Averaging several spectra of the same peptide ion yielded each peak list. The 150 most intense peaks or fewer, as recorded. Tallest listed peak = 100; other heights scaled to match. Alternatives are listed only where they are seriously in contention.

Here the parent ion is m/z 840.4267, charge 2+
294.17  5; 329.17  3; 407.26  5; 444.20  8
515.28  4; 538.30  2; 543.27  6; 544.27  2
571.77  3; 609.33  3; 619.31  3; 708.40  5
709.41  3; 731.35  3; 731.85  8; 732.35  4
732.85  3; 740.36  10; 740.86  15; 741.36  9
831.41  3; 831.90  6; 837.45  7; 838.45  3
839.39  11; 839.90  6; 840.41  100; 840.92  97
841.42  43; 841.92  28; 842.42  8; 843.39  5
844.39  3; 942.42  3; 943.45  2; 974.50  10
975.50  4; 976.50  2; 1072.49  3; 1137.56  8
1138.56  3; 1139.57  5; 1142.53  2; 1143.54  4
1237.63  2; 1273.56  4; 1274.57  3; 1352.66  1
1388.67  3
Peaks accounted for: 840.41 precursor++, 840.92 precursor++ isotope, 841.42 precursor++ 2nd isotope, 841.92 precursor++ 3rd isotope, 740.86 y12++ isotope, 974.50 y8, 740.36 y12++, 741.36 y12++ 2nd isotope, 731.85 y12-NH3++, 1137.56 y9, 444.20 b4, 837.45 y7, 543.27 b5, 831.90 precursor-NH3++, 294.17 y2, 407.26 y3, 708.40 y6, 843.39 b7, 732.35 y12-NH3++ isotope, 975.50 y8 isotope, 1273.56 b11, 515.28 a5, 838.45 y7 isotope, 831.41 precursor-H2O++, 1138.56 y9 isotope, 731.35 y12-H2O++, 609.33 y5, 844.39 b7 isotope, 571.77 b10++, 732.85 y12-NH3++ 2nd isotope, 329.17 b3, 1274.57 b11 isotope, 709.41 y6 isotope, 1142.53 b10, 976.50 y8 2nd isotope, 544.27 b5 isotope, 538.30 y4
Ranked matches: {"SIQDVYHEVAMLFK": "99%"}
Chemical formula: C77H118N18O22S; Calculated monoisotopic mass: 1678.8389 Da; Explained intensity: 90%; Cleavages seen: 11 of 13; Residues the ladder does not order: S1-I2, F13-K14

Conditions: This one is from Zea mays. How were the ions fragmented? By CID.